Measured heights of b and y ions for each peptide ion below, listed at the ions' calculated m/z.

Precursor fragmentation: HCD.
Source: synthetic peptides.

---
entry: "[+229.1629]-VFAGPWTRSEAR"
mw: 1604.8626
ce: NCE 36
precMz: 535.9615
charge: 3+
mz_array: [175.119, 246.156, 309.670, 329.239, 360.193, 375.199, 462.231, 476.307, 501.759, 547.344, 565.789, 572.827, 604.366, 616.343, 618.332, 639.323, 680.864, 701.418, 716.383, 887.498, 988.545, 1002.512, 1059.533, 1130.570, 1277.639]
intensity_array: [54, 91, 2, 24, 3, 4, 20, 25, 3, 21, 9, 8, 100, 4, 1, 34, 62, 2, 17, 6, 2, 1, 2, 1, 2]
annotation: ["y1", "y2", "y5++", "b1", "y6++", "y3", "y4", "b2", "y8++", "b3", "y10++", "b8++", "b4", "b9++", "y5", "y11++", "b10++", "b5", "b11++", "b6", "b7", "y8", "y9", "y10", "y11"]

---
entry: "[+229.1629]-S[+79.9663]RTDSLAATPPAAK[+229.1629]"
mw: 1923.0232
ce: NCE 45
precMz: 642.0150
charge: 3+
mz_array: [277.138, 308.205, 356.731, 376.276, 385.176, 428.692, 447.313, 485.234, 518.350, 520.752, 615.403, 712.456]
intensity_array: [2, 36, 18, 67, 7, 8, 77, 7, 74, 9, 100, 29]
annotation: ["b2++", "y4++", "y5++", "y1", "b4++", "b5++", "y2", "b6++", "y3", "b7++", "y4", "y5"]

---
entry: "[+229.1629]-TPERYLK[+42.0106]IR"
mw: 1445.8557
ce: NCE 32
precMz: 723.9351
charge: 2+
mz_array: [175.119, 288.203, 331.218, 445.782, 458.309, 557.313, 558.830, 571.393, 580.337, 636.879, 713.414, 734.456, 890.557, 989.562, 1116.652, 1159.667, 1272.751]
intensity_array: [100, 7, 55, 15, 6, 21, 47, 8, 29, 36, 7, 19, 13, 16, 21, 19, 38]
annotation: ["y1", "y2", "b1", "y6++", "y3", "b3", "y8++", "y4", "b7++", "b8++", "b4", "y5", "y6", "b6", "y8", "b7", "b8"]

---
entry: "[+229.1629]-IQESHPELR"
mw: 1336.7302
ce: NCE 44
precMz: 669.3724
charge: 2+
mz_array: [175.119, 288.203, 343.254, 412.727, 417.246, 461.253, 471.313, 514.298, 525.775, 600.355, 651.357, 687.387, 738.389, 824.446, 867.432, 995.490, 1050.542]
intensity_array: [100, 54, 27, 5, 3, 2, 20, 23, 8, 27, 7, 33, 15, 19, 5, 12, 4]
annotation: ["y1", "y2", "b1", "b5++", "y3", "b6++", "b2", "y4", "b7++", "b3", "y5", "b4", "y6", "b5", "y7", "y8", "b7"]

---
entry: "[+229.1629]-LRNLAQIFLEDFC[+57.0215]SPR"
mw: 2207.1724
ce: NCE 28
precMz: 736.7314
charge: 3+
mz_array: [175.119, 250.181, 272.172, 307.203, 359.204, 399.263, 463.293, 512.232, 519.234, 519.835, 585.766, 593.369, 649.911, 666.303, 714.432, 771.946, 781.330, 797.519, 845.480, 910.372, 969.011, 1023.456, 1038.662, 1170.525, 1283.609]
intensity_array: [2, 3, 8, 2, 8, 7, 44, 5, 10, 70, 5, 75, 51, 53, 38, 100, 27, 4, 7, 27, 6, 19, 7, 13, 4]
annotation: ["y1", "b2++", "y2", "b3++", "y3", "b5++", "b6++", "y8++", "y4", "b7++", "y9++", "b8++", "b9++", "y5", "b10++", "b11++", "y6", "b5", "b12++", "y7", "b14++", "y8", "b7", "y9", "y10"]

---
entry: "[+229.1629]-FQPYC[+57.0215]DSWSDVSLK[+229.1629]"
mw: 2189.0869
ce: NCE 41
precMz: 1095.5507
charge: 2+
mz_array: [376.276, 377.239, 489.360, 505.297, 576.392, 602.350, 675.460, 765.413, 790.487, 877.519, 925.444, 1040.471, 1063.599, 1127.503, 1150.631, 1515.641]
intensity_array: [58, 100, 17, 92, 39, 8, 35, 16, 11, 28, 7, 33, 11, 12, 16, 17]
annotation: ["y1", "b1", "y2", "b2", "y3", "b3", "y4", "b4", "y5", "y6", "b5", "b6", "y7", "b7", "y8", "b10"]

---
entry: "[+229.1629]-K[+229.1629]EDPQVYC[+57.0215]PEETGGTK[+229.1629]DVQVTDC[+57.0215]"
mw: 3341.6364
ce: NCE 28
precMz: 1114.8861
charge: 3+
mz_array: [179.048, 294.075, 358.739, 395.123, 416.252, 494.192, 528.808, 578.342, 622.250, 659.874, 716.471, 721.319, 739.889, 831.498, 852.937, 917.458, 932.943, 967.982, 996.493, 1012.959, 1025.004, 1056.609, 1075.527, 1094.490, 1155.677, 1193.603, 1254.156, 1256.580, 1311.670, 1318.741, 1351.672, 1361.204, 1408.694, 1425.233, 1474.768, 1478.771, 1509.742, 1638.784, 1864.880]
intensity_array: [12, 10, 4, 12, 100, 8, 12, 33, 6, 35, 2, 4, 67, 25, 14, 20, 22, 14, 6, 8, 2, 4, 2, 4, 8, 2, 4, 2, 6, 12, 4, 8, 8, 8, 4, 8, 6, 2, 2]
annotation: ["y1", "y2", "b2++", "y3", "b3++", "y4", "b5++", "b6++", "y5", "b7++", "b2", "y6", "b8++", "b3", "b10++", "b11++", "y15++", "b12++", "b13++", "y16++", "b14++", "b5", "b15++", "y17++", "b6", "y8", "b16++", "y20++", "b17++", "b7", "y10", "b18++", "y11", "b19++", "b20++", "b8", "y12", "y13", "y15"]

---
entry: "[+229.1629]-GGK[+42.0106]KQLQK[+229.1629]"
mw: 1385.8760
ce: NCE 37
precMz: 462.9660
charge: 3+
mz_array: [257.663, 309.213, 321.710, 344.213, 376.276, 385.740, 442.282, 504.334, 514.319, 617.418, 642.414, 745.477, 770.472]
intensity_array: [2, 1, 33, 2, 81, 6, 2, 100, 11, 38, 19, 11, 6]
annotation: ["b3++", "y3++", "b4++", "b2", "y1", "b5++", "b6++", "y2", "b3", "y3", "b4", "y4", "b5"]

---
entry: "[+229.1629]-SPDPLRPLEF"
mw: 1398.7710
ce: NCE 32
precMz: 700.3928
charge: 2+
mz_array: [317.202, 448.264, 505.266, 529.282, 617.853, 661.367, 739.419, 871.504, 895.520, 1083.583]
intensity_array: [13, 8, 4, 73, 9, 1, 2, 100, 2, 16]
annotation: ["b1", "b6++", "y4", "b3", "b9++", "y5", "b5", "y7", "b6", "y9"]

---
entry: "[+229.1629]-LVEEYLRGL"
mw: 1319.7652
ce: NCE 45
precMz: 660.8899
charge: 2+
mz_array: [132.102, 189.123, 343.254, 345.224, 442.323, 458.309, 571.365, 621.372, 700.408, 750.414, 863.471, 879.457, 976.555, 978.525]
intensity_array: [9, 6, 78, 17, 48, 7, 60, 24, 100, 17, 29, 9, 5, 18]
annotation: ["y1", "y2", "b1", "y3", "b2", "y4", "b3", "y5", "b4", "y6", "b5", "y7", "b6", "y8"]

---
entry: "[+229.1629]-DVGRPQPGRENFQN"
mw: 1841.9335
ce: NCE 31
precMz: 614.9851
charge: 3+
mz_array: [133.061, 261.119, 329.198, 345.197, 377.724, 441.753, 444.266, 501.287, 518.790, 593.784, 596.841, 657.388, 661.362, 700.345, 749.879, 961.449, 1186.560]
intensity_array: [23, 8, 100, 40, 3, 24, 10, 13, 5, 9, 10, 5, 6, 5, 45, 19, 15]
annotation: ["y1", "y2", "b4++", "b1", "b5++", "b6++", "b2", "b3", "b8++", "y10++", "b9++", "b4", "b10++", "y12++", "y13++", "y8", "y10"]

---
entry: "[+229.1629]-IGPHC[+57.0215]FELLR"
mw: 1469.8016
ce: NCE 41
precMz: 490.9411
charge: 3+
mz_array: [175.119, 288.203, 317.697, 343.254, 397.713, 400.276, 401.287, 471.247, 487.747, 497.328, 530.330, 535.768, 536.274, 634.387, 677.398, 837.429, 974.488]
intensity_array: [19, 4, 9, 12, 7, 100, 20, 1, 2, 15, 10, 2, 1, 8, 15, 17, 3]
annotation: ["y1", "y2", "b4++", "b1", "b5++", "b2", "y3", "b6++", "y7++", "b3", "y4", "b7++", "y8++", "b4", "y5", "y6", "y7"]

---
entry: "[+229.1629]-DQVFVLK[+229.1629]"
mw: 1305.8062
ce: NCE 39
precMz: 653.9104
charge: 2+
mz_array: [345.197, 376.276, 473.256, 489.360, 572.324, 588.428, 719.393, 735.497, 818.461, 834.565, 931.545, 962.624]
intensity_array: [88, 88, 100, 81, 80, 49, 95, 78, 77, 27, 35, 26]
annotation: ["b1", "y1", "b2", "y2", "b3", "y3", "b4", "y4", "b5", "y5", "b6", "y6"]